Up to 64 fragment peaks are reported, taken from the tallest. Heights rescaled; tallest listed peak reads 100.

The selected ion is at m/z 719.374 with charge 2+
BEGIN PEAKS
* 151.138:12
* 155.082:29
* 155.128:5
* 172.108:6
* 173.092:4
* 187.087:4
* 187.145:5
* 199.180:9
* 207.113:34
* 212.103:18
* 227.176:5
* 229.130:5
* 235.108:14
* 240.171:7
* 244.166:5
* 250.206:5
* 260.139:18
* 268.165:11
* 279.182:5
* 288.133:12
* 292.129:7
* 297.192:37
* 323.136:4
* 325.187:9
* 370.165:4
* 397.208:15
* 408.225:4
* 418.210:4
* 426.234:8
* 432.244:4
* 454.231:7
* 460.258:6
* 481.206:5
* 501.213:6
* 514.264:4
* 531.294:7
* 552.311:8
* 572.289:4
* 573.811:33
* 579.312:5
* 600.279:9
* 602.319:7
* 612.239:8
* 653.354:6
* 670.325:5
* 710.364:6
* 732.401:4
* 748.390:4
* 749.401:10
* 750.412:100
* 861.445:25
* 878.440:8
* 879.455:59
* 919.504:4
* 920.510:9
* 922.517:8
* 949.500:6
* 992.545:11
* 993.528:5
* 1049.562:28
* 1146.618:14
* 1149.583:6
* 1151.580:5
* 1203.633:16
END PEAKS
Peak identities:
y1	151.138
GP internal	155.082
a2	207.113
GPG internal	212.103
b2	235.108
y2	250.206
PGI internal	268.165
b3	292.129
GPGI internal	325.187
PGIE internal	397.208
PTGNM internal	501.213
y5	552.311
y11(2+)	573.811
PTGNMV internal	600.279
y12(2+)	602.319
y6	653.354
b7-18	670.325
prec-18(2+)	710.364
y7-18	732.401
y7	750.412
y8-18	861.445
y8	879.455
y9	992.545
y10	1049.562
y11	1146.618
y12	1203.633
Proposed peptide: AYGPGIEPTGNMVK[Label:2H(4)]
Estimated probability: 0.99
PTMs: a SILAC label on K14 | Elemental formula: C63H96[2H]4N16O20S | Backbone bonds with an ion: 10 of 13 | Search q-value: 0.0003 | Protein match: Filamin-A (FLNA, P21333) | Organism: Homo sapiens | Precursor neutral mass: 1436.733 Da

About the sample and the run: The sample under study is from Homo sapiens. Experimental condition: strain: HAP1; material: cells; dose: 5 µM; time: 4 hours; extract: diGly (ubiquitin remnant) peptide enrichment. Digestion enzyme: trypsin. Note that the data were acquired on Q Exactive Plus with HCD fragmentation.